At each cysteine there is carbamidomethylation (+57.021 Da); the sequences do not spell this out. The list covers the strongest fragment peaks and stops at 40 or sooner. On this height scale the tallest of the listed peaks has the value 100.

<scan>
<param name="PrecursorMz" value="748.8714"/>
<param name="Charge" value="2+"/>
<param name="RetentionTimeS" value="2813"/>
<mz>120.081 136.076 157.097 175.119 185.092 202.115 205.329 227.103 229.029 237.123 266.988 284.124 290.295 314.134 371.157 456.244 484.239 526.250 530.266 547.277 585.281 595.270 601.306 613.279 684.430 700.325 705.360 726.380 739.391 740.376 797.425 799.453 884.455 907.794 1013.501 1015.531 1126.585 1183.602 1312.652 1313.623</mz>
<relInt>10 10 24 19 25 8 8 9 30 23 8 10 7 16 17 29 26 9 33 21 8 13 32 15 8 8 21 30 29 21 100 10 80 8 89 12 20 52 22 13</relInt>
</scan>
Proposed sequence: SPEGLESPVAGPSNR (secure)
Chemical formula: C62H101N19O24
Calculated monoisotopic mass: 1495.7267 Da
Error: +1.0 ppm
Explained intensity: 72%
Backbone bonds with an ion: 10 of 14
Taxon: Homo sapiens
Residues the ladder does not order: P8-V9, G11-N14
Assigned peaks: 157.097 a2 | 175.119 y1 | 185.092 b2 | 227.103 int. PE | 284.124 int. PEG | 314.134 b3 | 371.157 b4 | 456.244 a5 | 484.239 b5 | 526.250 int. PEGLE | 530.266 y5 | 595.270 b6-18 | 601.306 y6 | 613.279 b6 | 700.325 b7 | 705.360 y14^2 | 797.425 y8 | 884.455 y9 | 1013.501 y10 | 1126.585 y11 | 1183.602 y12 | 1312.652 y13

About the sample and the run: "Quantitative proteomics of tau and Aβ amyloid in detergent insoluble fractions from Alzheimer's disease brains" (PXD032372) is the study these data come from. Origin (species): Homo sapiens. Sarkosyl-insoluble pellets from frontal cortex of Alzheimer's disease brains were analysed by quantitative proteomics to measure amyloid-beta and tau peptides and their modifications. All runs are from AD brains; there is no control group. Experimental condition: material: frontal cortex; clinical group: Alzheimer's disease. The enzyme used for digestion was trypsin. How were the spectra acquired? On Orbitrap Eclipse, using HCD.